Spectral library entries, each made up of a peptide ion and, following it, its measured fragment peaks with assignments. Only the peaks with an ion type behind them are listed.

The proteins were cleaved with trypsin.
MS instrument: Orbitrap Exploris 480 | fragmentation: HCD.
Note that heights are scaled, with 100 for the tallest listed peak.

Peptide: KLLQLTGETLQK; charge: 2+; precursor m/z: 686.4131
101.071 / 16.4 Imm-Q
129.102 / 100.0 y1-H2O+
130.086 / 14.5 y1-NH3+
147.113 / 34.9 y1+
242.188 / 12.3 b2+
258.144 / 14.7 y2-NH3+
275.171 / 13.2 y2+
675.367 / 13.5 y6+
677.901 / 18.6 prec-NH3++
776.414 / 29.6 y7+
889.498 / 30.9 y8+
984.573 / 15.0 b9+
1017.559 / 22.7 y9+
1097.662 / 19.3 b10+
1130.639 / 39.4 y10+
1243.727 / 18.3 y11+
Certainty: very strong, 99%

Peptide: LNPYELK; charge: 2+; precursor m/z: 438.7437
102.055 / 14.4 Imm-E
129.102 / 82.1 y1-H2O+
130.086 / 26.2 y1-NH3+
136.075 / 48.8 Imm-Y
147.113 / 49.9 y1+
200.139 / 36.0 a2+
211.107 / 26.5 b2-NH3+
228.134 / 41.6 b2+
260.196 / 25.0 y2+
325.183 / 30.0 b3+
390.165 / 37.7 int PYE
552.299 / 13.8 y4+
649.355 / 100.0 y5+
763.402 / 17.3 y6+
Certainty: very strong, 99%

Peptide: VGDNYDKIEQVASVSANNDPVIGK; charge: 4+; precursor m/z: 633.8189
129.102 / 37.3 a2+
131.081 / 15.4 int AS-CO
136.075 / 14.1 Imm-Y
147.112 / 32.0 y1+
159.076 / 17.7 int AS
197.128 / 17.3 int PV
204.134 / 87.4 y2+
257.172 / 14.0 y5++
317.218 / 43.6 y3+
513.339 / 100.0 y5+
581.771 / 52.6 b10++
628.369 / 26.6 y6+
631.306 / 35.8 b11++
666.824 / 21.3 b12++
701.333 / 39.0 b13-H2O++
710.340 / 19.8 b13++
742.412 / 31.4 y7+
839.425 / 16.2 y8-NH3+
856.448 / 30.5 y8+
910.466 / 14.0 y9-NH3+
1014.527 / 16.5 y10+
1034.484 / 16.0 b9+
1162.534 / 26.7 b10+
Certainty: very strong, 99%

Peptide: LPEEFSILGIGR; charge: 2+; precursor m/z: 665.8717
120.080 / 9.3 Imm-F
183.149 / 22.7 a2+
199.108 / 13.1 int PE-CO
211.144 / 17.4 b2+
227.102 / 28.1 int PE
232.140 / 14.5 y2+
340.187 / 11.3 b3+
356.145 / 23.5 int PEE
402.245 / 32.0 y4+
469.228 / 11.2 b4+
503.213 / 11.6 int PEEF
515.330 / 30.0 y5+
600.327 / 13.0 y11-H2O++
609.329 / 100.0 y11++
628.415 / 14.5 y6+
715.445 / 44.0 y7+
862.511 / 52.0 y8+
991.556 / 49.2 y9+
1120.599 / 55.4 y10+
1217.650 / 16.9 y11+
Certainty: very strong, 99%

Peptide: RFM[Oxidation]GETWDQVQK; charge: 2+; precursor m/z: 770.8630
101.071 / 11.7 Imm-Q
129.102 / 21.5 y1-H2O+
130.086 / 7.7 y1-NH3+
147.113 / 20.2 y1+
258.144 / 24.8 y2-NH3+
275.171 / 19.8 y2+
374.239 / 9.6 y3+
502.298 / 11.5 y4+
520.219 / 8.0 b8++
633.785 / 5.6 b10++
637.277 / 6.8 b5+
738.864 / 100.0 prec-CH4SO++
761.862 / 12.5 prec-H2O++
762.349 / 17.7 prec-NH3++
924.407 / 11.2 b7+
975.429 / 12.3 b8-CH4SO+
1039.428 / 29.8 b8+
1103.489 / 7.8 b9-CH4SO+
1167.487 / 23.0 b9+
1202.554 / 10.6 b10-CH4SO+
1238.555 / 11.3 a10+
1266.558 / 24.3 b10+
1394.621 / 9.6 b11+
Certainty: very strong, 99%